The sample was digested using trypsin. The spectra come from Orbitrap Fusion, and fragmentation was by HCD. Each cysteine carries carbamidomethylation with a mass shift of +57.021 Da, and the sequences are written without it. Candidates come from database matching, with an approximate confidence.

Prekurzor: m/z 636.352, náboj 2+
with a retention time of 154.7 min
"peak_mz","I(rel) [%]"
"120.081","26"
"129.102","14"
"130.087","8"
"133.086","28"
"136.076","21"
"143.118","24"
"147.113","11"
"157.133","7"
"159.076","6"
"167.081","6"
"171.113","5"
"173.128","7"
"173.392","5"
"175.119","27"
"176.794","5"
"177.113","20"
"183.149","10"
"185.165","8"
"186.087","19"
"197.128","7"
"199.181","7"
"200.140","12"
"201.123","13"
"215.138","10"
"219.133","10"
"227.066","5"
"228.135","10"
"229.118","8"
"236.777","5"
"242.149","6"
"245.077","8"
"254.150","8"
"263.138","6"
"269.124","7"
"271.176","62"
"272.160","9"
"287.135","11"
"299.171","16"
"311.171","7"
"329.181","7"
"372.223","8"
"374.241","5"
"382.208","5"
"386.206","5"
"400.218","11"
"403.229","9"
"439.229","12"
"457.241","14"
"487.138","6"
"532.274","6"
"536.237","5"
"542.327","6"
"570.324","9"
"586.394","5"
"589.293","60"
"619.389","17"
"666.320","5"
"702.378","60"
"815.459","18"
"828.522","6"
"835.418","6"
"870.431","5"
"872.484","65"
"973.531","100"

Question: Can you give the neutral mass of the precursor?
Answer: 1270.689 Da, from (m/z − 1.00728) × 2.

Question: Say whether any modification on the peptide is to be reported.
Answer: Modifications to report: none.

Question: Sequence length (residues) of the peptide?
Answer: A total of 13 residues.

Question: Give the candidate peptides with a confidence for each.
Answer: AGGITGILGELDR, probability 99%

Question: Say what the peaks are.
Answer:
143.118: internal GI-CO
159.076: internal TG
171.113: internal GI
175.119: y1
186.087: b3
197.128: internal IT-H2O
201.123: internal LD-CO
215.138: internal IT
228.135: internal GGI
229.118: internal LD
254.150: internal GIT-H2O
271.176: a4
272.160: internal GIT
299.171: b4
329.181: internal GGIT
372.223: a5
382.208: b5-H2O
386.206: y3-NH3
400.218: b5
403.229: y3
439.229: b6-H2O
457.241: b6
532.274: y4
542.327: a7
570.324: b7
589.293: y5
702.378: y6
815.459: y7
872.484: y8
973.531: y9

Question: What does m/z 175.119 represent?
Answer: The annotation at m/z 175.119 is y1, which stands for the last residue (R), charge 1+.

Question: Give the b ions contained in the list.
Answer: b3, b4, b5, b6 and b7.

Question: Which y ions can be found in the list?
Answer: y1, y3, y4, y5, y6, y7, y8 and y9.

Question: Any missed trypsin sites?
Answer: None.